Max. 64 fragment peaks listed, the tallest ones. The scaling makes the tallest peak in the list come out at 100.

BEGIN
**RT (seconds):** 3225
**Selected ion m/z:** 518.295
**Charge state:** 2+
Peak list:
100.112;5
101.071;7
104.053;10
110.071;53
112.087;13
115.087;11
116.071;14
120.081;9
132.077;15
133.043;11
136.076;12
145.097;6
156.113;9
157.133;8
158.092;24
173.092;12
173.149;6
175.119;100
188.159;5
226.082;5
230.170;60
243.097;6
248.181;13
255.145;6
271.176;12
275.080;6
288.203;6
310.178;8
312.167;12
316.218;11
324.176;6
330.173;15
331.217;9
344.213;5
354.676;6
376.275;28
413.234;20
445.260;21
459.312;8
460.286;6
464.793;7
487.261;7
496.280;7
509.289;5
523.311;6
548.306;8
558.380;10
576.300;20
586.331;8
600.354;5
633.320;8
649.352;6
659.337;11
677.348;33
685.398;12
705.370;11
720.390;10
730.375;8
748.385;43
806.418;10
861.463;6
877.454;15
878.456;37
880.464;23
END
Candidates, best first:
* (tmt)-TNMTAIR: very strong
PTMs: a TMT 6/10/11-plex tag on the N-terminus | Monoisotopic mass: 1034.5746 Da | Bond coverage: 6 of 6 | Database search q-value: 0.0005 | Organism: Mus musculus | Measured neutral mass: 1034.575 Da | Order taken from the database: none
Fragment ions:
175.119,y1 +R
288.203,y2 +I
460.286,y4 +TA
705.370,y6 +NM
331.217,b1 +(tmt)-T
445.260,b2 +N
576.300,b3 +M
677.348,b4 +T
748.385,b5 +A
861.463,b6 +I
158.092,y1-NH3
271.176,y2-NH3
659.337,b4-H2O
730.375,b5-H2O
548.306,a3
649.352,a4
720.390,a5
509.289,p-H2O^2+
104.053,imm(M)
112.087,imm(R-NH3)
230.170,whole tag

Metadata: The sample analysed here came from Mus musculus. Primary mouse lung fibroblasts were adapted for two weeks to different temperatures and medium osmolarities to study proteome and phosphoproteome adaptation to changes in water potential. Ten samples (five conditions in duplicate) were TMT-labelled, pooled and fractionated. Recorded for this sample: material: primary lung fibroblasts; tmt channels: control, hypoosmotic, hyperosmotic, low temperature, high temperature (duplicates) mixed in one run. Protein digestion was performed with trypsin. The instrument in this experiment was Q Exactive; ions were fragmented by HCD.